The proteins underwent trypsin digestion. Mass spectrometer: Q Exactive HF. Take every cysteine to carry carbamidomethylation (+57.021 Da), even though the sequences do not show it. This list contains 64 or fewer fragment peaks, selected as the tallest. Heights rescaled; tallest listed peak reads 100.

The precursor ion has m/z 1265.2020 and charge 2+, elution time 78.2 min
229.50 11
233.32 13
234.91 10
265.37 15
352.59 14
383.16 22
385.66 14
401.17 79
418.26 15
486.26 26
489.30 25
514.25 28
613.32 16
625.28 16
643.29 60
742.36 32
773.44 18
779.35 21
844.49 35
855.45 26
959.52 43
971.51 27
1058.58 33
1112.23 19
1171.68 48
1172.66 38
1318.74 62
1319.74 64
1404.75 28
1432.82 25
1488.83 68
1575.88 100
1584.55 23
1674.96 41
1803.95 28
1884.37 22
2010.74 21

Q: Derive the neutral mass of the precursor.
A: Applying (m/z − 1.00728) × 2 yields 2528.389 Da.

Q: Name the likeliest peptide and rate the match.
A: {"LVPSTDIEVSGLFLVDANAVATGLK": "99%"}

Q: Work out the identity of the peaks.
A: y4 418.26, y5 489.30, y8 773.44, y9 844.49, y10 959.52, y11 1058.58, y12 1171.68, y13 1318.74, y15 1488.83, y16 1575.88, y17 1674.96, y18 1803.95, b6 613.32, b8 855.45, internal PSTD 401.17, internal PSTDI 514.25, internal PSTDIE 643.29, y13 13C 1319.74

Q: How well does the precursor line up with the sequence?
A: Calculation gives m/z 1265.1942, hence an error of +6.2 ppm.

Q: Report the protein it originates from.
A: Apolipophorin isoform X1 (LOC113521068, A0A6J1X726), residues 845 to 869.